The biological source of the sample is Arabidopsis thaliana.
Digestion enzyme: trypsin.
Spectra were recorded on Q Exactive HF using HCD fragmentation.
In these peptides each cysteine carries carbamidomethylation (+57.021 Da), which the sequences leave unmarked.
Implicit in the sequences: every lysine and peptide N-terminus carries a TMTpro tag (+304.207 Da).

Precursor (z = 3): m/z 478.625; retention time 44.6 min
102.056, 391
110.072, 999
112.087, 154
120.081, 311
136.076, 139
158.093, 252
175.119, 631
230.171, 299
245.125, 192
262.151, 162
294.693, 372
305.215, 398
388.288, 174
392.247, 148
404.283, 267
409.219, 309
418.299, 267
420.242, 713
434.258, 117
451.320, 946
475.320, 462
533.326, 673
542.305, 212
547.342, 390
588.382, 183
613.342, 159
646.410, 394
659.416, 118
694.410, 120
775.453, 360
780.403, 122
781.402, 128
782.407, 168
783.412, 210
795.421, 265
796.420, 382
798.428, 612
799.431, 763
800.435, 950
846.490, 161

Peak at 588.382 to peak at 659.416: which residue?
Observed 71.034, residue mass 71.037, matched to alanine (A).

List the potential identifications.
1. DILEAHK - firm

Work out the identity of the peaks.
110.072 (imm. H) | 451.320 (y1) | 420.242 (b1) | 533.326 (b2) | 305.215 (tag ion) | 646.410 (b3) | 102.056 (imm. E) | 294.693 (y2^2) | 775.453 (b4) | 588.382 (y2) | 846.490 (b5) | 392.247 (a1) | 659.416 (y3)

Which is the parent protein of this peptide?
Photosystem I P700 chlorophyll a apoprotein A1 (psaA, P56766), residues 321 to 327 (not unique: other genes encoding it, 1).

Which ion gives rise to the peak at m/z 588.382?
What appears at m/z 588.382 is y2, namely the last 2 residues (HK), charge 1+.

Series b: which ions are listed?
b1, b2, b3, b4 and b5.